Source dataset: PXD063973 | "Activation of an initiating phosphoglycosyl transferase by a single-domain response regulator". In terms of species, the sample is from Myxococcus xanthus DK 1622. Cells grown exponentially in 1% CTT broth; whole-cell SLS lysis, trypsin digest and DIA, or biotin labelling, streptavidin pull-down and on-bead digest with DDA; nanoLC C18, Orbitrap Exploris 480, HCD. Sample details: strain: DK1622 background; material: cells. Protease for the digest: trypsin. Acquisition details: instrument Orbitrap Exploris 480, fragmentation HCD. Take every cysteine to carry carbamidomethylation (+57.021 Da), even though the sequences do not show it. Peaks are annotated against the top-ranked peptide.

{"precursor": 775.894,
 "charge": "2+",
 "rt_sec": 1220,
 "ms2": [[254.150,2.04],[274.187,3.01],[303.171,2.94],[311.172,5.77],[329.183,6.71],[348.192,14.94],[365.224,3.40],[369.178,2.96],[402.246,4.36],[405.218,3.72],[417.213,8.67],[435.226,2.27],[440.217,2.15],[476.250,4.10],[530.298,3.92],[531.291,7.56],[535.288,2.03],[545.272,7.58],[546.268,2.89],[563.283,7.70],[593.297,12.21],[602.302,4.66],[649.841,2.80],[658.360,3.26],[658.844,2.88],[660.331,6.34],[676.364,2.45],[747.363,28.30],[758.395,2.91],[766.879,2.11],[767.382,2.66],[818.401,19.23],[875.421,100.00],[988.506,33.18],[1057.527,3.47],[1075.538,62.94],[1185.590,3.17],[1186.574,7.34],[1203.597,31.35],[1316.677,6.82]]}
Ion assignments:
y2 +VR: 274.187
y3 +Q: 402.246
y4 +E: 531.291
y5 +E: 660.331
y6 +S: 747.363
y7 +A: 818.401
y8 +G: 875.421
y9 +L: 988.506
y10 +S: 1075.538
y11 +Q: 1203.597
y11(2+): 602.302
y12 +I: 1316.677
y12(2+): 658.844
b3 +AYI: 348.192
b4 +Q: 476.250
b5 +S: 563.283
b6 +L: 676.364
y10-H2O: 1057.527
y11-H2O: 1185.590
y11-NH3: 1186.574
y11-H2O(2+): 593.297
y12-H2O(2+): 649.841
b5-H2O: 545.272
b6-H2O: 658.360
a5: 535.288
precursor-NH3(2+): 767.382
int. IQS-H2O: 311.172
int. IQS: 329.183
Match: AYIQSLGASEEQVR [almost certain, 99%]
Theoretical neutral mass: 1549.7736 Da
Intensity explained: 91%
Bond coverage: 11 of 13
Protein: Glycosyl transferase, group 1 (MXAN_2992, Q1D822)
Measured neutral mass: 1549.773 Da